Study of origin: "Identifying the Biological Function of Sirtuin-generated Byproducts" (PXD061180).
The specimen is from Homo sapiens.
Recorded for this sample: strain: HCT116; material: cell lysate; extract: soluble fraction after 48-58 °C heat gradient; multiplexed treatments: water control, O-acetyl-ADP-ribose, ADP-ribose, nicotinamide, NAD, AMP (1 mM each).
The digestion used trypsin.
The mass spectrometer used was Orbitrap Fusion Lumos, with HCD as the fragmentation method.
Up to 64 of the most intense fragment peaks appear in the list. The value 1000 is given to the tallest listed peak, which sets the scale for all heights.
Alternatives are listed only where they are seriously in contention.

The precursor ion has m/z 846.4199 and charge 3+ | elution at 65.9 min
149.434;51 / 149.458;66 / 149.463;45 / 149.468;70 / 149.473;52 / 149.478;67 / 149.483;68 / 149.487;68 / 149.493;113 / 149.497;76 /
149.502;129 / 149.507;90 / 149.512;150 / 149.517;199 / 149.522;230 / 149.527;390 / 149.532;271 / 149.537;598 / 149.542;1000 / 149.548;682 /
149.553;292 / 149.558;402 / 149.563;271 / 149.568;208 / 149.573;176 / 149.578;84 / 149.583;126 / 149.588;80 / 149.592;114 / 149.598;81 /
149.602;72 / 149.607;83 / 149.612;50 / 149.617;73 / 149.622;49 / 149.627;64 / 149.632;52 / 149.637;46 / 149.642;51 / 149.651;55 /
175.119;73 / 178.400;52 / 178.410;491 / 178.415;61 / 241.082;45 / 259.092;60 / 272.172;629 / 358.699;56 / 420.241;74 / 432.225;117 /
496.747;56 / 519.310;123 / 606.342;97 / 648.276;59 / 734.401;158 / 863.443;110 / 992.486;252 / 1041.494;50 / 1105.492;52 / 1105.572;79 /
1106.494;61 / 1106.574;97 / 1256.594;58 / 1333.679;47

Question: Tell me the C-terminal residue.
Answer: Residue: arginine (R).

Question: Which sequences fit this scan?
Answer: [TMTpro]-DVSQEELLDVTDQLNM[Oxidation]DPR, confident

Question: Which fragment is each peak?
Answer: 175.119 y1 | 272.172 y2 | 648.276 y5 | 1105.492 y9 | 420.241 b1 | 519.310 b2 | 606.342 b3 | 734.401 b4 | 863.443 b5 | 992.486 b6 | 1105.572 b7 | 1333.679 b9 | 1041.494 y9-CH4SO | 1106.494 y9 13C | 1106.574 b7 13C

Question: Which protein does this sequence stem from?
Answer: Bifunctional methylenetetrahydrofolate dehydrogenase/cyclohydrolase 2, mitochondrial (MTHFD2L, Q9H903), residues 121 to 139.

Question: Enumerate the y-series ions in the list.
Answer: y1, y2, y5 and y9.